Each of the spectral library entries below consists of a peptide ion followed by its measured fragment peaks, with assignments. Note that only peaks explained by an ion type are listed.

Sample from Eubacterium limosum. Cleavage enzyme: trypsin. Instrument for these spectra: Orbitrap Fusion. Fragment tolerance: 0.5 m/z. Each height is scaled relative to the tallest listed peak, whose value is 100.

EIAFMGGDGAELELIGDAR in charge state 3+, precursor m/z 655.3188
246.16 [9] = y2
361.16 [11] = y3
418.23 [51] = y4
419.17 [10] = y4 M+1
531.32 [17] = y5
532.29 [5] = y5 M+1
574.30 [4] = b5-H2O
592.29 [3] = b5
596.41 [3] = b12++
661.12 [10] = b13++
686.85 [7] = y14++
717.58 [47] = b14++
752.44 [6] = y15++
765.02 [12] = b15-H2O++
774.14 [100] = b15++
802.60 [24] = b16++
1078.46 [4] = b11
1320.63 [5] = b13
1433.73 [4] = b14
1434.70 [3] = b14 M+1
How sure: 0.99